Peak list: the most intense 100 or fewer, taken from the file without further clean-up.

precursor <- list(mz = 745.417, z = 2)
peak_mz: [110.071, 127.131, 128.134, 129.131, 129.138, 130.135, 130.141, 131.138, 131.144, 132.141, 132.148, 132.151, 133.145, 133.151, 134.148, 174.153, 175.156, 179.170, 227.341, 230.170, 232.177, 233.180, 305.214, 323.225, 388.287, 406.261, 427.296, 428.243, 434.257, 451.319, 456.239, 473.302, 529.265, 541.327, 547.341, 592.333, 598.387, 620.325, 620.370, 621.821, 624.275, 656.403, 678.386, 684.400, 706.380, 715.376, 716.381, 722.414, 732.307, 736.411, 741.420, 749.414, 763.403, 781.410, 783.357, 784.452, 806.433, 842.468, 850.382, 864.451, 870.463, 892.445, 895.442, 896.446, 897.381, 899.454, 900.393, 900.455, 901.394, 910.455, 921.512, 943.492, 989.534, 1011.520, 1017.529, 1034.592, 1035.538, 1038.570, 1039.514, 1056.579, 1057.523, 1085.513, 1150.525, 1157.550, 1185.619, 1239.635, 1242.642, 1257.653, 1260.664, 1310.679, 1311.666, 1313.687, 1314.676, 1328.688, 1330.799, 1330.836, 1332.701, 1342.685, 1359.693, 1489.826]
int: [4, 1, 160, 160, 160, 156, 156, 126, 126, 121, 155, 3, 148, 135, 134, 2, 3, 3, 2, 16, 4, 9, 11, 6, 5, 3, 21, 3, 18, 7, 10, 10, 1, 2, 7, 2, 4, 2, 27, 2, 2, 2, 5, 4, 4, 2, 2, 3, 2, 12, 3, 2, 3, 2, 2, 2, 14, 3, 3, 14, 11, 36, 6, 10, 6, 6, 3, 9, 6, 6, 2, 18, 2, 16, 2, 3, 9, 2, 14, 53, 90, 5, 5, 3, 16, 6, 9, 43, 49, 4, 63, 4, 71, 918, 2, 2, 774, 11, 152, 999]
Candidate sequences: {"[TMTpro]-ELHGEFK[TMTpro] plus a sodium ion in place of a proton (+21.982 Da), site not determined": "40%"}
Labelled peaks: y1 (451.319), y2 (598.387), y3 (749.414), y4 (806.433), y5 (943.492), y6 (1056.579), b1 (434.257), b2 (547.341), b3 (684.400), b4 (741.420), b5 (892.445), b6 (1039.514), y6-H2O (1038.570), a1 (406.261), a3 (656.403), a5 (864.451), a6 (1011.520), precursor-H2O++ (736.411), precursor (1489.826), H immonium (110.071), intact tag (305.214), tag reporter (127.131), tag reporter (128.134), tag reporter (129.131), tag reporter (129.138), tag reporter (130.135), tag reporter (130.141), tag reporter (131.138), tag reporter (131.144), tag reporter (132.141), tag reporter (132.148), tag reporter (132.151), tag reporter (133.145), tag reporter (133.151), tag reporter (134.148)

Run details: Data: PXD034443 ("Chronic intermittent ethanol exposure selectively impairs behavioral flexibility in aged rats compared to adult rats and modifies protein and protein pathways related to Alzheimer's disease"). The biological material was derived from Rattus norvegicus. Experimental condition: material: hippocampus; time: aged (70 weeks old at start); tmt mix: ethanol gavage and water gavage rats; fraction: 23. Protein cleavage by trypsin. The mass spectrometer was Q Exactive HF.